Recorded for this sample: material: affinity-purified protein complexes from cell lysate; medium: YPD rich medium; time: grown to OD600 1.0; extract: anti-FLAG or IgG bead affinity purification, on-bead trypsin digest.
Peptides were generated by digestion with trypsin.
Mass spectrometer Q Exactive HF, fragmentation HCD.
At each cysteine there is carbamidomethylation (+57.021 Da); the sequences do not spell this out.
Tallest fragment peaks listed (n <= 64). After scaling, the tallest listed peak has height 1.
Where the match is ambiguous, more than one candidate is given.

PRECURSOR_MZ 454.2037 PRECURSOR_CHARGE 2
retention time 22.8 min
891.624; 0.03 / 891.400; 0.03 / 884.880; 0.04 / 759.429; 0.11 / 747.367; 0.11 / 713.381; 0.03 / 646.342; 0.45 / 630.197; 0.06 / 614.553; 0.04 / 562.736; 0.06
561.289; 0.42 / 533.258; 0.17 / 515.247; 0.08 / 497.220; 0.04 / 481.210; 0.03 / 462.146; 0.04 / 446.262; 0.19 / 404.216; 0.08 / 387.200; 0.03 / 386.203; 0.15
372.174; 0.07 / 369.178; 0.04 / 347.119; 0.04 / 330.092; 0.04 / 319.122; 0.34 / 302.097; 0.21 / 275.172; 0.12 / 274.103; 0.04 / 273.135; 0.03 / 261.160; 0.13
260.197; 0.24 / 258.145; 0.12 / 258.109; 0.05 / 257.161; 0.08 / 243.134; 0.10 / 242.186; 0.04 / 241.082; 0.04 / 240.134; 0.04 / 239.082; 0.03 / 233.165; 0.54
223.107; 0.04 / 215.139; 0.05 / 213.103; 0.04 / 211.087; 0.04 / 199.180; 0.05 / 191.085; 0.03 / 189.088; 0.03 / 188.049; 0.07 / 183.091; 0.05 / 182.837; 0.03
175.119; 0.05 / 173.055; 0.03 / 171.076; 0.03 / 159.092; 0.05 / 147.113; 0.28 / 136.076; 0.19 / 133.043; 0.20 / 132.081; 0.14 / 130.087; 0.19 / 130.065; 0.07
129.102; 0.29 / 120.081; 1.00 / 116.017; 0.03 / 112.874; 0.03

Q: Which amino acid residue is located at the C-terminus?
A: It is lysine (K).

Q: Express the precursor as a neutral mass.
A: A neutral mass of 906.393 Da follows from (m/z − 1.00728) × 2.

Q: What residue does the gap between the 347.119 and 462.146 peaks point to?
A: Observed difference: 115.027. Matching residue: aspartate (D). Residue mass: 115.027.

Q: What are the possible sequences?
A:
  CWDGELK (0.99)

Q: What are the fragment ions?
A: y5 561.289; a2 319.122; y1-H2O 129.102; y1 147.113; y2 260.197; int(DGE) 302.097; a1 133.043; y4 446.262; y1-NH3 130.087; y6 747.367; b5-H2O 630.197; imm W 159.092; b2 347.119; y2-H2O 242.186; b3 462.146

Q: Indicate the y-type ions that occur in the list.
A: y1, y2, y4, y5 and y6.

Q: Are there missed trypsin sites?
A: There are none.

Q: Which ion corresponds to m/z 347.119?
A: m/z 347.119, ion b2, the first 2 residues (CW), charge 1+.

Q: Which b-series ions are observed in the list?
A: b2 and b3.